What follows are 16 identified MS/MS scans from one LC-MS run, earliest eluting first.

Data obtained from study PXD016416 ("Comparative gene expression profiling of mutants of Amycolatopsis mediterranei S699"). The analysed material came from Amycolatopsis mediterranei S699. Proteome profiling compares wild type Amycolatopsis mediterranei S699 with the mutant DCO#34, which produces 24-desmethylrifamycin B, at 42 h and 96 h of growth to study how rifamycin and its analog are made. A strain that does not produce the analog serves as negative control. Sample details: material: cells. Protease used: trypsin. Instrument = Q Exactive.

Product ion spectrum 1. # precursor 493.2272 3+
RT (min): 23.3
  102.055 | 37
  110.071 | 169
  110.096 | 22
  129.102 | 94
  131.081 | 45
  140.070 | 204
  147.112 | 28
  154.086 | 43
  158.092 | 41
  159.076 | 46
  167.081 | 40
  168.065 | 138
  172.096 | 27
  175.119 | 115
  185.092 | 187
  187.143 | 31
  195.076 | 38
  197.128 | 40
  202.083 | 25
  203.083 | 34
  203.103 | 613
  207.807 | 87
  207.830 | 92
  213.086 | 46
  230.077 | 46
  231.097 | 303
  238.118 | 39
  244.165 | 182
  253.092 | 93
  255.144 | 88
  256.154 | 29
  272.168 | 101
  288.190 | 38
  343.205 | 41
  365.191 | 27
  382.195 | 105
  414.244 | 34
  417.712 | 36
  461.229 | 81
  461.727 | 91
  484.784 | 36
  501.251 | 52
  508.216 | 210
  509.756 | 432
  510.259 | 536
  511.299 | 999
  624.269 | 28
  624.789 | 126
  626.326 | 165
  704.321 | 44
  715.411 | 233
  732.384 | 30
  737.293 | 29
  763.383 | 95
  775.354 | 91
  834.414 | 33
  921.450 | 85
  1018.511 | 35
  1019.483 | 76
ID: TENDPSAHDPAAPR
Estimated probability: 0.99
Elemental formula: C60H92N20O24; Error: +0.3 ppm; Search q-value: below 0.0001
Fragment matches: 102.055: imm. E; 110.071: imm. H; 131.081: int. SA-CO; 158.092: y1-NH3; 159.076: int. SA; 167.081: int. PS-H2O; 175.119: y1; 185.092: int. PS; 202.083: int. ND-CO; 203.103: a2; 213.086: b2-H2O; 230.077: int. ND; 231.097: b2; 253.092: int. HD; 255.144: y2-NH3; 256.154: y5++; 272.168: y2; 343.205: y3; 382.195: y7++; 414.244: y4; 417.712: y8++; 461.229: y9++; 461.727: y9++ 13C; 501.251: y10-NH3++; 508.216: int. PSAHD; 509.756: y10++; 510.259: y10++ 13C; 511.299: y5; 626.326: y6; 763.383: y7; 834.414: y8; 921.450: y9; 1018.511: y10

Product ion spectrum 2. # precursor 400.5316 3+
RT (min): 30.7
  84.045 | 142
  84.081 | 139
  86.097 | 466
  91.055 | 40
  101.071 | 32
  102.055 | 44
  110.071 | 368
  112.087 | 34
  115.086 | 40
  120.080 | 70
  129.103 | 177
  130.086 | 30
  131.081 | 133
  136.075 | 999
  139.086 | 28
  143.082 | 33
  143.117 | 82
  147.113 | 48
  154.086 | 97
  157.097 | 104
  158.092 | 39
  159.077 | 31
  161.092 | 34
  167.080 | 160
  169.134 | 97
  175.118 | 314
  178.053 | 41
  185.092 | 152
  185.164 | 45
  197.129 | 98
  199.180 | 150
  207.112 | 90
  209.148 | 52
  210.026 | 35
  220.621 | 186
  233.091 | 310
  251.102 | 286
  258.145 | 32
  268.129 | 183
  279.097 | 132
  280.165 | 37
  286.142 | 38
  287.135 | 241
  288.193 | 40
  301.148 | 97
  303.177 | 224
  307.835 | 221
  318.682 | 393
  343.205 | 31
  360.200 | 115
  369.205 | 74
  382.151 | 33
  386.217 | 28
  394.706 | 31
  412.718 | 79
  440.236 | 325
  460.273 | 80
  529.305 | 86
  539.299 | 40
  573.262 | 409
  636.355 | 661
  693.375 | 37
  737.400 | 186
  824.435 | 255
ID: YDPSTPVHGAR
Estimated probability: 0.99
Elemental formula: C52H78N16O17; Error: -0.1 ppm; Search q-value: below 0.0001
Fragment matches: 110.071: imm. H; 112.087: imm. R-NH3; 136.075: imm. Y; 157.097: int. PS-CO; 158.092: y1-NH3; 167.080: int. PS-H2O; 169.134: int. PV-CO; 175.118: y1; 185.092: int. PS; 197.129: int. PV; 220.621: y4++; 251.102: a2; 279.097: b2; 303.177: y3; 307.835: y9+++; 318.682: y6++; 360.200: y7-H2O++; 369.205: y7++; 412.718: y8++; 440.236: y4; 539.299: y5; 636.355: y6; 737.400: y7; 824.435: y8

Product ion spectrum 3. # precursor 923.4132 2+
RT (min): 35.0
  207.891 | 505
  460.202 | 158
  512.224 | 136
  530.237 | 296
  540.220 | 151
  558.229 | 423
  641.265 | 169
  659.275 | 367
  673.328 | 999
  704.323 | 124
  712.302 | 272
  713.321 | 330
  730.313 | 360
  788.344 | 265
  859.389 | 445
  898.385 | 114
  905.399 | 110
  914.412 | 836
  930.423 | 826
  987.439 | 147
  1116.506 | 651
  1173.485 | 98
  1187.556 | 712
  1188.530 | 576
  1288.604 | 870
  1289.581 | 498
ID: EGSFHTAWAADGRPESGA
Estimated probability: 0.99
Elemental formula: C79H112N24O28; Error: +2.2 ppm; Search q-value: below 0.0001
Fragment matches: 460.202: y5; 530.237: a5; 540.220: b5-H2O; 558.229: b5; 641.265: b6-H2O; 659.275: b6; 673.328: y7; 704.323: y14-H2O++; 712.302: b7-H2O; 713.321: y14++; 730.313: b7; 788.344: y8; 859.389: y9; 898.385: b8-H2O; 914.412: p-H2O++; 930.423: y10; 987.439: b9; 1116.506: y11; 1173.485: b11; 1187.556: y12; 1288.604: y13

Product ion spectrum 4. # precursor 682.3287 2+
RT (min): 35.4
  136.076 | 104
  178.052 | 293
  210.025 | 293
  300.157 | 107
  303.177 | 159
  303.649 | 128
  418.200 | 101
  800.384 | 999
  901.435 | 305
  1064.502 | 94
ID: ADIYTPAVDDAGR
Estimated probability: 0.90
Elemental formula: C58H90N16O22; Error: +0.9 ppm; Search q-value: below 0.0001
Fragment matches: 136.076: imm. Y; 300.157: b3; 303.177: y3; 418.200: y4; 800.384: y8; 901.435: y9; 1064.502: y10

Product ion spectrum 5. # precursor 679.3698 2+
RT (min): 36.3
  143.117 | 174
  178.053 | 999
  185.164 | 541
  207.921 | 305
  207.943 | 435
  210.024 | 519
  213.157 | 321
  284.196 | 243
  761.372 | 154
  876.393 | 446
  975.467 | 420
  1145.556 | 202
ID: LVAVVDSSDTPVR
Estimated probability: 0.90
Elemental formula: C58H100N16O21; Error: +0.1 ppm; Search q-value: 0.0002
Fragment matches: 185.164: a2; 213.157: b2; 284.196: b3; 761.372: y7; 876.393: y8; 975.467: y9; 1145.556: y11

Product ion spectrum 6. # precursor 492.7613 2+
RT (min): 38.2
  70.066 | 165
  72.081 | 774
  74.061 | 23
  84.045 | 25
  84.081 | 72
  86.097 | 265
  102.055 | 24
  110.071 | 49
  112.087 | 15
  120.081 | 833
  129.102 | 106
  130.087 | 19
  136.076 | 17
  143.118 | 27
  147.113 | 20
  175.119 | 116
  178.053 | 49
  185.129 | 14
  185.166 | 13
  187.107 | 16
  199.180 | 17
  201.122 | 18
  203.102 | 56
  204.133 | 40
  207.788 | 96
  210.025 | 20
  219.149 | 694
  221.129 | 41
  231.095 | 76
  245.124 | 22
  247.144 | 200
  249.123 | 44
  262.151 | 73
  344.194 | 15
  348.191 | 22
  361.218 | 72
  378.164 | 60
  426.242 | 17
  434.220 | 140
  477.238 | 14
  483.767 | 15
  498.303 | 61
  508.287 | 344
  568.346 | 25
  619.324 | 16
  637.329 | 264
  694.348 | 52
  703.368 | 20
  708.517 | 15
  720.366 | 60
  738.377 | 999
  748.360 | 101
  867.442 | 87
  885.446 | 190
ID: VFTEFVSR
Estimated probability: 0.99
Elemental formula: C46H69N11O13; Error: +0.4 ppm; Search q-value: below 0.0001
Fragment matches: 72.081: imm. V; 74.061: imm. T; 84.045: imm. E-H2O; 102.055: imm. E; 112.087: imm. R-NH3; 120.081: imm. F; 175.119: y1; 187.107: int. VS; 203.102: int. TE-CO; 219.149: a2; 221.129: int. FT-CO; 231.095: int. TE; 245.124: y2-NH3; 247.144: b2; 249.123: int. FT; 262.151: y2; 344.194: y3-NH3; 348.191: b3; 361.218: y3; 378.164: int. FTE; 434.220: y7-H2O++; 477.238: b4; 508.287: y4; 619.324: y5-H2O; 637.329: y5; 720.366: y6-H2O; 738.377: y6; 867.442: y7-H2O; 885.446: y7

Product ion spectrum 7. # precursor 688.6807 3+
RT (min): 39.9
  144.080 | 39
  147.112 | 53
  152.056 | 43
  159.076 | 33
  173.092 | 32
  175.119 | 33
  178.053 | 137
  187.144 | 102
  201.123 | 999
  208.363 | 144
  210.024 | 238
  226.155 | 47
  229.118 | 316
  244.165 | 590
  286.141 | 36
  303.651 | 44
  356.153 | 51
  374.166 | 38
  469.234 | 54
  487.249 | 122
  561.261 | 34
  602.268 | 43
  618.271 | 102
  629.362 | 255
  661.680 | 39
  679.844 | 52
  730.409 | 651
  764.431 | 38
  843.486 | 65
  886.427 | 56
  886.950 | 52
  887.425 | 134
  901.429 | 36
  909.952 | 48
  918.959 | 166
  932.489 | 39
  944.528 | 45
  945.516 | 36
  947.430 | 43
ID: DLGTNKEQSM(+15.99)TITGGSALPK
Estimated probability: 0.90
Elemental formula: C85H146N24O33S; Error: -0.1 ppm; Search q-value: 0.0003
Fragment matches: 147.112: y1; 159.076: int. GT; 201.123: a2; 226.155: y2-H2O; 229.118: b2; 244.165: y2; 286.141: b3; 602.268: b11-H2O++; 629.362: y7; 730.409: y8; 843.486: y9; 886.427: b8; 909.952: y18-NH3++

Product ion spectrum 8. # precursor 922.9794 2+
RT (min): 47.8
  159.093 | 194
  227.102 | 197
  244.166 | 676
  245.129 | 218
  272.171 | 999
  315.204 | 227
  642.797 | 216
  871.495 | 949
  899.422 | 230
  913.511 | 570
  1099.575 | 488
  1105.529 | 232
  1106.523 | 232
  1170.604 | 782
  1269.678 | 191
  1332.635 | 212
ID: FPETTVAGEPITTWAPK
Estimated probability: 0.90
Elemental formula: C86H129N19O26; Error: +4.7 ppm; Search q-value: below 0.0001
Fragment matches: 159.093: imm. W; 227.102: int. PE; 244.166: y2; 245.129: b2; 315.204: y3; 913.511: y8; 1099.575: y10; 1170.604: y11; 1269.678: y12

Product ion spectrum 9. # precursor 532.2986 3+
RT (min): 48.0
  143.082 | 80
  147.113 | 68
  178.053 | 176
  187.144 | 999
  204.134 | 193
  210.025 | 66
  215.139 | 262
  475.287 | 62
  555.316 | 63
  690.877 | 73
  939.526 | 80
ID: TIAAEGLLDHVASLGK
Estimated probability: 0.90
Elemental formula: C70H119N19O23; Error: +0.8 ppm; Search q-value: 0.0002
Fragment matches: 143.082: int. AA; 147.113: y1; 187.144: a2; 204.134: y2; 215.139: b2; 475.287: y5; 555.316: y11++; 690.877: y14++; 939.526: y9

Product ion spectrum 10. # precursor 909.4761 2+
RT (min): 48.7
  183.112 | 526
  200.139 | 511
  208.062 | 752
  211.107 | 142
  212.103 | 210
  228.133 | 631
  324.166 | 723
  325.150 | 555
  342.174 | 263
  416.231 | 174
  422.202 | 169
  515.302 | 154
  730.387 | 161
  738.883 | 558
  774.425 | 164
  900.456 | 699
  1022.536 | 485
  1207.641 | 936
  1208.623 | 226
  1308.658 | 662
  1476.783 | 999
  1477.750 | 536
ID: QVNPATGQTFTAAEALAK
Estimated probability: 0.90
Elemental formula: C79H128N22O27; Error: +3.1 ppm; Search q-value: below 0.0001
Fragment matches: 200.139: a2; 211.107: b2-NH3; 212.103: int. NP; 228.133: b2; 324.166: b3-H2O; 325.150: b3-NH3; 342.174: b3; 422.202: b4-NH3; 730.387: y15-NH3++; 738.883: y15++; 774.425: y8; 900.456: p-H2O++; 1022.536: y10; 1207.641: y12; 1308.658: y13; 1476.783: y15

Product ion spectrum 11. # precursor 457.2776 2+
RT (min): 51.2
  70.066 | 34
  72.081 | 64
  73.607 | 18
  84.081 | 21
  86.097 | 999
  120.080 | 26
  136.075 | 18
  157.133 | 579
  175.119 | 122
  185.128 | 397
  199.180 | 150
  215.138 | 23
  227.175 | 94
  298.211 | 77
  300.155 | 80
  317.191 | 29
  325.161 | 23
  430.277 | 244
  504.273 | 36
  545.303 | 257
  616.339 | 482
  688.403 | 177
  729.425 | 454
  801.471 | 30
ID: ALLADLAAR
Estimated probability: 0.99
Elemental formula: C40H72N12O12; Error: +1.5 ppm; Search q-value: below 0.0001
Fragment matches: 86.097: imm. L/I; 157.133: a2; 175.119: y1; 185.128: b2; 199.180: int. LL-CO; 227.175: int. LL; 298.211: b3; 300.155: int. LAD; 317.191: y3; 430.277: y4; 545.303: y5; 616.339: y6; 729.425: y7

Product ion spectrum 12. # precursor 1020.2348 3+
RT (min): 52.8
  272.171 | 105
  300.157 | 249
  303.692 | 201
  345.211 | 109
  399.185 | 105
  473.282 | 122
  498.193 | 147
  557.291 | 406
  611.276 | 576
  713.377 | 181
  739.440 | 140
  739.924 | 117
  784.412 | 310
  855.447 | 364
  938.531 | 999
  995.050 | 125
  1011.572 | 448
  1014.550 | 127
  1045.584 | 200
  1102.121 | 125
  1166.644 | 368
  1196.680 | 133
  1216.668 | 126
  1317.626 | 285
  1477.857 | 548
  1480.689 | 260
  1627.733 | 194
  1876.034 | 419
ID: QSNANLVELTLPAETPLAGKPVSELTLPR
Estimated probability: 0.90
Elemental formula: C135H228N36O44; Error: +3.8 ppm; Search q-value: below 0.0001
Fragment matches: 272.171: y2; 399.185: int. PAET; 498.193: b5-NH3; 611.276: b6-NH3; 739.440: y14++; 938.531: y18++; 995.050: y19++; 1011.572: y9; 1014.550: p-NH3+++; 1045.584: y20++; 1102.121: y21++; 1166.644: y22++; 1196.680: y11; 1477.857: y14; 1876.034: y18

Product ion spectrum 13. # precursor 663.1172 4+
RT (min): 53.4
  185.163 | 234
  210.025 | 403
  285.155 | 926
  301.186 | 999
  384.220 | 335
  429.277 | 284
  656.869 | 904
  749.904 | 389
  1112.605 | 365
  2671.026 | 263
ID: NGLVLNLEGQLWTVTAFQHVKPGK
Estimated probability: 0.90
Elemental formula: C122H193N33O33; Error: -1.6 ppm; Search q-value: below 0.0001
Fragment matches: 285.155: b3; 301.186: y3; 384.220: b4; 429.277: y4; 656.869: y12++; 749.904: y13++; 1112.605: y10

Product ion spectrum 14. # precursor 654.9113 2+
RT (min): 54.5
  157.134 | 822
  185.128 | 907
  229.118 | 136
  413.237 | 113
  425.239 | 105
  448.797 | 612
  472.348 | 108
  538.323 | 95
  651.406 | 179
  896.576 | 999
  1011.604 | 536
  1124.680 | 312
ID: LAIDPDLVLLVK
Estimated probability: 0.90
Elemental formula: C62H109N13O17; Error: +1.2 ppm; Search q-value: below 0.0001
Fragment matches: 157.134: a2; 185.128: b2; 229.118: int. ID; 413.237: b4; 425.239: int. PDLV; 448.797: y8++; 472.348: y4; 538.323: int. PDLVL; 651.406: int. PDLVLL; 896.576: y8; 1011.604: y9; 1124.680: y10

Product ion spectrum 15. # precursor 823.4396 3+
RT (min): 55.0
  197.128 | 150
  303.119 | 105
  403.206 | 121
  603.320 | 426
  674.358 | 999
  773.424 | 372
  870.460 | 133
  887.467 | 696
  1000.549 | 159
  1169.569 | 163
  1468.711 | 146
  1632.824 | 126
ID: ADPVEVFIHSPYLINVASLNNR
Estimated probability: 0.90
Elemental formula: C112H174N30O33; Error: +4.5 ppm; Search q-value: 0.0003
Fragment matches: 197.128: int. PV; 403.206: y3; 603.320: y5; 674.358: y6; 773.424: y7; 887.467: y8; 1000.549: y9

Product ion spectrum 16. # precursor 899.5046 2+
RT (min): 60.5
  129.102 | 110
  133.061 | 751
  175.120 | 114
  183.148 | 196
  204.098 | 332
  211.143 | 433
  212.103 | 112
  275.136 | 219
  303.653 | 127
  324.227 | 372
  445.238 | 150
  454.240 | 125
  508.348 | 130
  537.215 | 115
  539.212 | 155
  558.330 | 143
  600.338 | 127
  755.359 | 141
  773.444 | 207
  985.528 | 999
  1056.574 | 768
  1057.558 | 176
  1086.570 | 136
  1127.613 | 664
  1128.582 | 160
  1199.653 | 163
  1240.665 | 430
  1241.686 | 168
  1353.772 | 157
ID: YAPIILAAPDGTVLEVR
Estimated probability: 0.90
Elemental formula: C83H136N20O24; Error: -5.0 ppm; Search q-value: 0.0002
Fragment matches: 175.120: y1; 183.148: int. PI-CO; 211.143: int. PI; 324.227: int. PII; 445.238: b4; 508.348: int. PIILA; 558.330: b5; 773.444: y7; 985.528: y9; 1056.574: y10; 1127.613: y11; 1240.665: y12; 1353.772: y13